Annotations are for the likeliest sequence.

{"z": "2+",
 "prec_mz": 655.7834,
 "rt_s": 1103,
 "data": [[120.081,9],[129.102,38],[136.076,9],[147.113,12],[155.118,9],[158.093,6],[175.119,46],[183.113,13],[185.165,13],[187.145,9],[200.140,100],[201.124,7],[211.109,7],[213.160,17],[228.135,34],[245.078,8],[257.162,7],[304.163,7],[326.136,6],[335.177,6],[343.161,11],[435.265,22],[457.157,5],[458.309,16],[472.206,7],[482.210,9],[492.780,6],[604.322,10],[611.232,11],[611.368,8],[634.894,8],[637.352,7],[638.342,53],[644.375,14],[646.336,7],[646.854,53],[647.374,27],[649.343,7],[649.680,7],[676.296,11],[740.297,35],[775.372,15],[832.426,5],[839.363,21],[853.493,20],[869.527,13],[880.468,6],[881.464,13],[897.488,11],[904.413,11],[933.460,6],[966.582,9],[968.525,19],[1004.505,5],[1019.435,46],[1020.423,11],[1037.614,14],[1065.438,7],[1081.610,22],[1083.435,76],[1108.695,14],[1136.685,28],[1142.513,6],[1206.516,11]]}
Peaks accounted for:
147.11,y_1 +K
335.18,y_3 +GM
482.21,y_4 +M[+15.9949]
740.30,y_6 +EE
839.36,y_7 +V
1083.44,y_9 +DE
228.14,b_2 +NL
343.16,b_3 +D
472.21,b_4 +E
129.10,y_1-H2O
676.30,y_6-CH4SO
775.37,y_7-CH4SO
904.41,y_8-CH4SO
1019.44,y_9-CH4SO
1065.44,y_9-H2O
211.11,b_2-NH3
326.14,b_3-NH3
200.14,a_2
Top hit: NLDEVEEM[+15.9949]GMK
Match probability: 0.90
Lower-ranked matches: NLDEVEEMGM[+15.9949]K (0.10)
Modified residues: oxidation on M8; Chemical formula: C52H87N13O22S2; Theoretical neutral mass: 1309.5530 Da; Error: -0.6 ppm; Explained intensity: 42%; Organism: Methanococcus maripaludis; Residues whose order the peaks leave open: N1-L2, G9-M10

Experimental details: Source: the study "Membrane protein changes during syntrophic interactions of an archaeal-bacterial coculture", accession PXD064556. The study covers Nitratidesulfovibrio vulgaris str. Hildenborough and Methanococcus maripaludis S2. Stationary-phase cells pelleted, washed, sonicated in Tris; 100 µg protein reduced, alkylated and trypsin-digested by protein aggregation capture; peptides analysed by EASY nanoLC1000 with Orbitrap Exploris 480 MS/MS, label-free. Sample details: treatment: monoculture; material: whole cells; medium: CCMA medium, anaerobic, 37 °C; time: stationary phase. For digestion, trypsin was used. Instrument = Orbitrap Exploris 480; fragmentation = HCD.